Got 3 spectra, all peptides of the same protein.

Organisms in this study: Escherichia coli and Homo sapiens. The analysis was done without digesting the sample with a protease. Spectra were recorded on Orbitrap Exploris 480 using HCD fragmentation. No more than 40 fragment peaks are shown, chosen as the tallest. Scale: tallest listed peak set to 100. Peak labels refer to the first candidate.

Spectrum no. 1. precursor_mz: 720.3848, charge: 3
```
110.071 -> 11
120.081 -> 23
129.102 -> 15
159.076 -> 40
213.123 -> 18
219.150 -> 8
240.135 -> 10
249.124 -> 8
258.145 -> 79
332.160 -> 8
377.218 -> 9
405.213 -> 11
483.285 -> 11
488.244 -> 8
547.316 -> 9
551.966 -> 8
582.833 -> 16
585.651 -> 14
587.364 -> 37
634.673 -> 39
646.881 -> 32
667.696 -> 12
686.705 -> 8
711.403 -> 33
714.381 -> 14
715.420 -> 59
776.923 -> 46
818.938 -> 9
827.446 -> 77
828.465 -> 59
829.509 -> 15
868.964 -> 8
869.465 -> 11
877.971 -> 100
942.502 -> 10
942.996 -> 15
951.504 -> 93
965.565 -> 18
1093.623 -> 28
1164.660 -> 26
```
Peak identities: 587.36 -> y6, 715.42 -> y7, 965.57 -> y9, 483.29 -> y9^2+, 1093.62 -> y11, 547.32 -> y11^2+, 1164.66 -> y12, 582.83 -> y12^2+, 646.88 -> y13^2+, 711.40 -> y14^2+, 776.92 -> y15^2+, 827.45 -> y16^2+, 877.97 -> y17^2+, 951.50 -> y18^2+, 634.67 -> y18^3+, 667.70 -> y19^3+, 686.71 -> y20^3+, 159.08 -> b2, 258.15 -> b3, 405.21 -> b4, 818.94 -> y16-17^2+, 868.96 -> y17-18^2+, 869.47 -> y17-17^2+, 942.50 -> y18-18^2+, 943.00 -> y18-17^2+, 240.14 -> b3-18, 377.22 -> a4, 714.38 -> prec-18^3+, 249.12 -> int. FT, 110.07 -> imm. H, 120.08 -> imm. F
ID: TGVFTTMEKAGAHLQGGAKRV
ID confidence: 0.99

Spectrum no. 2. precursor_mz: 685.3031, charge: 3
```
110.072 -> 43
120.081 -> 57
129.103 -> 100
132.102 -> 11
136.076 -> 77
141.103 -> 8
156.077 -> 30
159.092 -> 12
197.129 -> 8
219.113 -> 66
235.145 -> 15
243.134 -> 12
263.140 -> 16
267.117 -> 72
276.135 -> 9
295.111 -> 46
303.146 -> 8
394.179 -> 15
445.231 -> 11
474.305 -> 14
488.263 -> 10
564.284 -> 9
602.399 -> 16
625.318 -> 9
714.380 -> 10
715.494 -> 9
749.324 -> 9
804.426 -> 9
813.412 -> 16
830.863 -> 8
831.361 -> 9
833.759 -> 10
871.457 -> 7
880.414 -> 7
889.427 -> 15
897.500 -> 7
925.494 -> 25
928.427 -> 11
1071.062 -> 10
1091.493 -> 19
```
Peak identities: 156.08 -> y1, 303.15 -> y2, 488.26 -> y4, 625.32 -> y5, 813.41 -> y7, 928.43 -> y8, 1091.49 -> y9, 749.32 -> y12^2+, 830.86 -> y13^2+, 295.11 -> b2, 394.18 -> b3, 267.12 -> a2, 235.15 -> int. VY-28, 263.14 -> int. VY, 276.14 -> int. FQ, 110.07 -> imm. H, 120.08 -> imm. F, 136.08 -> imm. Y, 831.36 -> y13^2+ 13C
ID: YMVYMFQYDSTHGKFH
ID confidence: 0.99

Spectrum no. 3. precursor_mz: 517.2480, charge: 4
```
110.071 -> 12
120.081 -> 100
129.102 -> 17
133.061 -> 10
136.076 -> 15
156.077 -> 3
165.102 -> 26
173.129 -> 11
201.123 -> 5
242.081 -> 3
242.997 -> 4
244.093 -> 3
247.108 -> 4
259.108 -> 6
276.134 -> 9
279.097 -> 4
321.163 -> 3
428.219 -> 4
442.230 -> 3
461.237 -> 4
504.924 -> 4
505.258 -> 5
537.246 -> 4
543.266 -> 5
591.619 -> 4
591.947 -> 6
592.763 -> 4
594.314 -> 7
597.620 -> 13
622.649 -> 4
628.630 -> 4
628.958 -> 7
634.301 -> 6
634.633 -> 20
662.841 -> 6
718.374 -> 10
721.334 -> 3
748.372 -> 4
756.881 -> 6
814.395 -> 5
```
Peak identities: 133.06 -> y1, 461.24 -> y4, 718.37 -> y7, 428.22 -> y8^2+, 594.31 -> y11^2+, 662.84 -> y12^2+, 442.23 -> y12^3+, 756.88 -> y14^2+, 504.92 -> y14^3+, 814.40 -> y15^2+, 543.27 -> y15^3+, 597.62 -> y16^3+, 276.13 -> b2, 244.09 -> y2-18, 748.37 -> y14-17^2+, 259.11 -> b2-17, 173.13 -> int. TV-28, 201.12 -> int. TV, 279.10 -> int. YD, 110.07 -> imm. H, 120.08 -> imm. F, 136.08 -> imm. Y, 505.26 -> y14^3+ 13C
ID: FQYDSTHGKFHGTVKAEN
ID confidence: 0.99

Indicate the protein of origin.
Glyceraldehyde-3-phosphate dehydrogenase (GAPDH, P04406, Homo sapiens).

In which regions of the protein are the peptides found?
YMVYMFQYDSTHGKFH (42-57), FQYDSTHGKFHGTVKAEN (47-64), TGVFTTMEKAGAHLQGGAKRV (99-119).

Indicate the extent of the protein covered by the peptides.
That is 44 of 335 residues, so 13%.